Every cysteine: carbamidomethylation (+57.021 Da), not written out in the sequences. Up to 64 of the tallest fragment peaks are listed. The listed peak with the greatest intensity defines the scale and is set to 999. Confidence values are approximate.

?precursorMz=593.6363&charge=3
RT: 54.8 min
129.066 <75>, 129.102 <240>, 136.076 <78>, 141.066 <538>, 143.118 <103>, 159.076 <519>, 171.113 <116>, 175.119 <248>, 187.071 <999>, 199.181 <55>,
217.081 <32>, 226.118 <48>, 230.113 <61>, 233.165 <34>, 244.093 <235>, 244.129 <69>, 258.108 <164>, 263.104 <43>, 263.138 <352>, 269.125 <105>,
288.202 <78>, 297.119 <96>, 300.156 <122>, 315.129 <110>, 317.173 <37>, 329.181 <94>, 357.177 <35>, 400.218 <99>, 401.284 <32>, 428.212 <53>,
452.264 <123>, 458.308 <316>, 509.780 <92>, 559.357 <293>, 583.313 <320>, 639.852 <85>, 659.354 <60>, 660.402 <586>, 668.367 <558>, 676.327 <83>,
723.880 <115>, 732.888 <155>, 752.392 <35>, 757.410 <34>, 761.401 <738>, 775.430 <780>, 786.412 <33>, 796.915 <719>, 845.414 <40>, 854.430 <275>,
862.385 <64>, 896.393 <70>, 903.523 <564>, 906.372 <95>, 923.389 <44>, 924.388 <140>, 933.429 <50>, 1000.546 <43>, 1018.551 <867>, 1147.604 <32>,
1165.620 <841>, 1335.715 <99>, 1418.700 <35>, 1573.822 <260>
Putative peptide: ADAGEGLFDKDTTGLLR
Estimated probability: 99%
Formula: C76H123N21O28 | Calculated mass: 1777.8846 Da | Precursor error: +1.4 ppm | Explained intensity: 80% | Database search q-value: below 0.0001 | Protein: Uncharacterized protein (SMACR_05578, A0A8S8ZBE7) | Location: 127-143 | Protein's organism: Sordaria macrospora | Residues the ladder does not order: none
Assigned peaks:
129.066 <75> [int(AG)], 129.102 <240> [unassigned], 136.076 <78> [unassigned], 141.066 <538> [unassigned], 143.118 <103> [int(GL-CO)], 159.076 <519> [a2], 171.113 <116> [int(GL)], 175.119 <248> [y1], 187.071 <999> [b2], 199.181 <55> [unassigned],
217.081 <32> [int(DT)], 226.118 <48> [unassigned], 230.113 <61> [a3], 233.165 <34> [unassigned], 244.093 <235> [int(DAG)], 244.129 <69> [int(DK)], 258.108 <164> [b3], 263.104 <43> [int(FD)], 263.138 <352> [unassigned], 269.125 <105> [unassigned],
288.202 <78> [y2], 297.119 <96> [b4-H2O], 300.156 <122> [int(EGL)], 315.129 <110> [b4], 317.173 <37> [unassigned], 329.181 <94> [unassigned], 357.177 <35> [int(GEGL)], 400.218 <99> [unassigned], 401.284 <32> [y3], 428.212 <53> [unassigned],
452.264 <123> [y8²⁺], 458.308 <316> [y4], 509.780 <92> [y9²⁺], 559.357 <293> [y5], 583.313 <320> [y10²⁺], 639.852 <85> [y11²⁺], 659.354 <60> [unassigned], 660.402 <586> [y6], 668.367 <558> [y12²⁺], 676.327 <83> [unassigned],
723.880 <115> [y13-H2O²⁺], 732.888 <155> [y13²⁺], 752.392 <35> [y14-H2O²⁺], 757.410 <34> [unassigned], 761.401 <738> [y14²⁺], 775.430 <780> [y7], 786.412 <33> [unassigned], 796.915 <719> [y15²⁺], 845.414 <40> [unassigned], 854.430 <275> [y16²⁺],
862.385 <64> [unassigned], 896.393 <70> [unassigned], 903.523 <564> [y8], 906.372 <95> [unassigned], 923.389 <44> [unassigned], 924.388 <140> [unassigned], 933.429 <50> [unassigned], 1000.546 <43> [y9-H2O], 1018.551 <867> [y9], 1147.604 <32> [y10-H2O],
1165.620 <841> [y10], 1335.715 <99> [y12], 1418.700 <35> [unassigned], 1573.822 <260> [unassigned]

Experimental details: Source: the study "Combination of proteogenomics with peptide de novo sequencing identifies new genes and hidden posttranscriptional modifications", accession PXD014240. organism=Sordaria macrospora. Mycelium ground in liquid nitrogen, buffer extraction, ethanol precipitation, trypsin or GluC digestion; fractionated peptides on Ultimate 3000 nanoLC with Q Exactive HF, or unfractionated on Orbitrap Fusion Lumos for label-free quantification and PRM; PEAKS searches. Sample conditions: strain: R19027 (wild type); genotype: wild type; genome: PRJNA391581; material: mycelium; time: 7 days; medium: BMM liquid medium; method: trypsin digestion, pH 8. Proteolytic enzyme: trypsin.